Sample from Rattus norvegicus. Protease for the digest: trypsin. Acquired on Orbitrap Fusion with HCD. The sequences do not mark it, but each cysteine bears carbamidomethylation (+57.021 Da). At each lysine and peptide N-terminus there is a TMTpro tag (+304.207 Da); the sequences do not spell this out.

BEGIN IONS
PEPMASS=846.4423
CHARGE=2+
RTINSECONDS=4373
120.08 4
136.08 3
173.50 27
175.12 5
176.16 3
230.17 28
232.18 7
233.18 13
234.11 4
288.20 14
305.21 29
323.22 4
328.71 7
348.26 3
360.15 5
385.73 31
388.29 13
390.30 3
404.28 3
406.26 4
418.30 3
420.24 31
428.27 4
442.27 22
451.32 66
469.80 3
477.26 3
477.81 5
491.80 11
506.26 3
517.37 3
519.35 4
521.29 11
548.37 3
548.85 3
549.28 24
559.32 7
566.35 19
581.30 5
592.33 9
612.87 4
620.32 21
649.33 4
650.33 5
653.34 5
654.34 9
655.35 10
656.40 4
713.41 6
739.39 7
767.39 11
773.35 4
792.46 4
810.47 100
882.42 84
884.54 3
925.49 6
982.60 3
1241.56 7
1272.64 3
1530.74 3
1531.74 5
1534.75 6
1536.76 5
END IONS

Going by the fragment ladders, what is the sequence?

Taking the precursor at m/z 846.4423 with its charge of 2+, we get a neutral mass of 1690.870 Da.

With water plus a proton (19.018) as the starting point, the y ladder from the C-terminus reads:
y1 451.32: +432.30 = K(+304.21)
y2 566.35: +115.03 = D
y3 713.41: +147.06 = F
y4 810.47: +97.06 = P
y5 925.49: +115.02 = D
y? 1272.64: +347.15 = a stretch that the mass alone does not identify
Whole peptide (MH+) minus the last y ion: 419.24 = D with the terminal +304.21

b ladder, read from the N-terminal end, beginning with a proton (1.007):
b1 420.24: +419.23 = D with the terminal +304.21
b2 549.28: +129.04 = E
b3 620.32: +71.04 = A
b4 767.39: +147.07 = F
b5 882.42: +115.03 = D
b? 1241.56: +359.14 = a stretch that the mass alone does not identify
The gap from the last b ion to the whole peptide (MH+, less water) is 432.31, which corresponds to K(+304.21)

Peptide match DEAFDPFDK; calc. mass 1690.870 Da.

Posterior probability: 99%
Matched peaks: 120.08 -> imm(F); 305.21 -> tag ion; 360.15 -> internal FDP; 420.24 -> b1; 451.32 -> y1; 521.29 -> a2; 549.28 -> b2; 566.35 -> y2; 592.33 -> a3; 620.32 -> b3; 713.41 -> y3; 739.39 -> a4; 767.39 -> b4; 792.46 -> y4-18; 810.47 -> y4; 882.42 -> b5; 925.49 -> y5; 1241.56 -> b8; 1272.64 -> y8